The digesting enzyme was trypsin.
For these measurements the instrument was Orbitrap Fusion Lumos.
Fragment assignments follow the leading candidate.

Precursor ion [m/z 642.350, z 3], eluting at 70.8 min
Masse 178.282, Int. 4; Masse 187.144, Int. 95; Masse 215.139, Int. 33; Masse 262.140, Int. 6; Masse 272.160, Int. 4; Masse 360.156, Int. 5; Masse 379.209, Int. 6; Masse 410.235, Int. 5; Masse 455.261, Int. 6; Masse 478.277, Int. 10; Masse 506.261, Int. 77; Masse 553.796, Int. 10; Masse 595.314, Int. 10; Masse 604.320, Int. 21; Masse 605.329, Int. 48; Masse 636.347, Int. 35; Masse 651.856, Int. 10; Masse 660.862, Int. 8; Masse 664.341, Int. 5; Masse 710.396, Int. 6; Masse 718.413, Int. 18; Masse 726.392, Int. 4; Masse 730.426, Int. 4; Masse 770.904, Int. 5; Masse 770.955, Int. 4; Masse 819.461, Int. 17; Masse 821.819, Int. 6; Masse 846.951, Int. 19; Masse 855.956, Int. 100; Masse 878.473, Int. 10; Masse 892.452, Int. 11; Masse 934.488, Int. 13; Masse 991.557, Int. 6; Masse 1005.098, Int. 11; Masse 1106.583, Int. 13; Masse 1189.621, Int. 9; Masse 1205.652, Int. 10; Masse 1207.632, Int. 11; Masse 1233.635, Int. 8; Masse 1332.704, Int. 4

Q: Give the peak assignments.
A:
y2 +DK 262.140
y4 +PF 506.261
y5 +V 605.329
y6 +I 718.413
y7 +T 819.461
y7²⁺ 410.235
y8 +D 934.488
y11 +ADL 1233.635
y12 +V 1332.704
y14²⁺ +AH 770.904
y16²⁺ +GL 855.956
b2 +TI 215.139
b3 +G 272.160
b9 878.473
b10 +L 991.557
b11 +D 1106.583
b11²⁺ 553.796
b12 +T 1207.632
b12²⁺ 604.320
b13²⁺ +I 660.862
b14²⁺ +V 710.396
y16-H2O²⁺ 846.951
b12-H2O 1189.621
b12-H2O²⁺ 595.314
b13-H2O²⁺ 651.856
a2 187.144
precursor-H2O³⁺ 636.347
int. PFD 360.156
int. GLAH 379.209

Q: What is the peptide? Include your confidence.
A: TIGLAHVADLDTIVPFDK
Certainty: 0.99